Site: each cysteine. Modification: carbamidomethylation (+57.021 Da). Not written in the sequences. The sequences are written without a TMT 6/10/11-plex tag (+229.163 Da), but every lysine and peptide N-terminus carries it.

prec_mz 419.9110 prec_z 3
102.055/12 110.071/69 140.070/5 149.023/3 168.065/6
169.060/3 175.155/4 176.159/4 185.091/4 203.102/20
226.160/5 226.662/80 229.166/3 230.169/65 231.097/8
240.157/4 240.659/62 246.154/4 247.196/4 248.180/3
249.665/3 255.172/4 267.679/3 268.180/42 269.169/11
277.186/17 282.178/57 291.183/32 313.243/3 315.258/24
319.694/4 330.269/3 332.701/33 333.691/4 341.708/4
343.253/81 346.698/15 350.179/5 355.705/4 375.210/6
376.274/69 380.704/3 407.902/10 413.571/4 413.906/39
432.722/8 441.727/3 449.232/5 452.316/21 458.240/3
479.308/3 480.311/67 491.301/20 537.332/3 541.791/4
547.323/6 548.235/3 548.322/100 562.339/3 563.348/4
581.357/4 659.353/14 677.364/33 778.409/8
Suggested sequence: IHTEGDK (prob. 50%) / LHTEGDK (prob. 50%)
These differ only by I and L, which have the same mass.
Measured neutral mass: 1256.711 Da
What each peak is for the first candidate:
  376.27 y1
  491.30 y2
  246.15 y2^2
  548.32 y3
  677.36 y4
  778.41 y5
  458.24 y6^2
  343.25 b1
  480.31 b2
  240.66 b2^2
  581.36 b3
  291.18 b3^2
  355.71 b4^2
  441.73 b6^2
  659.35 y4-H2O
  380.70 y5-H2O^2
  449.23 y6-H2O^2
  563.35 b3-H2O
  282.18 b3-H2O^2
  346.70 b4-H2O^2
  375.21 b5-H2O^2
  432.72 b6-H2O^2
  315.26 a1
  452.32 a2
  413.91 precursor-H2O^3
  203.10 int(TE-CO)
  231.10 int(TE)
  102.06 Imm-E
  110.07 Imm-H
  230.17 intact tag

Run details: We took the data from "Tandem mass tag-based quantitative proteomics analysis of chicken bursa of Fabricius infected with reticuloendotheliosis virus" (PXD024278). The sample under study is from Gallus gallus. Sample conditions: strain: specific-pathogen-free chicken; material: bursa of Fabricius; fraction: 5. The peptides result from digestion with trypsin. Instrument: Q Exactive Plus (fragmentation by HCD).